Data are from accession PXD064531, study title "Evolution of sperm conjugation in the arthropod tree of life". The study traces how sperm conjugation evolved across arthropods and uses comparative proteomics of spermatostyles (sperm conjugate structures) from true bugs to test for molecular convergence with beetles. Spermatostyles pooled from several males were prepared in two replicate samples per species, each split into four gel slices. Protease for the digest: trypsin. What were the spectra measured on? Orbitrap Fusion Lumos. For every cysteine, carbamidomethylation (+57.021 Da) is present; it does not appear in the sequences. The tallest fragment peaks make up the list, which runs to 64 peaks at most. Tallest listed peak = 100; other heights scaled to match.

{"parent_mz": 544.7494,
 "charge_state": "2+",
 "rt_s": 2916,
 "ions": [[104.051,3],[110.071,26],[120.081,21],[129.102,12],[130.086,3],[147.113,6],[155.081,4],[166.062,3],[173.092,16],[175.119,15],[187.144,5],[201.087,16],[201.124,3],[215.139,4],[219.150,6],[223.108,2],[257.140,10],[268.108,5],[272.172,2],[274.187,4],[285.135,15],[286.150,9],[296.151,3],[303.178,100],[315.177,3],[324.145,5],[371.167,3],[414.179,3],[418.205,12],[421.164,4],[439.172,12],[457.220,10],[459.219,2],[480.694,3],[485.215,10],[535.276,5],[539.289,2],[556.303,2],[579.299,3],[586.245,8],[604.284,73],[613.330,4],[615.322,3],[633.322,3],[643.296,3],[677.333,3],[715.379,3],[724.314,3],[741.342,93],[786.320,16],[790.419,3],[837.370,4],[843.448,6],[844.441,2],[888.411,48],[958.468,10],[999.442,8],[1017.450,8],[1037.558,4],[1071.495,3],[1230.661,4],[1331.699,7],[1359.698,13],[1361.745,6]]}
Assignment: AEFHWDQR
Match probability: 99%
Monoisotopic mass: 1087.4835 Da; Intensity explained: 76%; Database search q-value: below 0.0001; Protein: Major facilitator superfamily (MFS) profile domain-containing protein (g.13611, A0A1B6EXG4); Precursor neutral mass: 1087.484 Da; Residues the ladder does not order: none
Marked peaks:
mz,ion
303.178,y2
741.342,y5
604.284,y4
888.411,y6
110.071,H immonium
120.081,F immonium
201.087,b2
786.320,b6
173.092,a2
175.119,y1
285.135,FH internal
439.172,HWD internal
418.205,y3
485.215,b4
257.140,FH-28 internal
457.220,a4
286.150,y2-17
1017.450,y7
586.245,FHWD internal
999.442,y7-18
324.145,HW internal
724.314,y5-17
414.179,EFH internal
296.151,HW-28 internal
Likely interfering peptide: RDAPRPPPITEEVR, 3+, precursor 544.97. Ions: y2 274.187, y5 633.322, y9 1037.558, b11 1230.661, b12 1359.698, y12 1361.745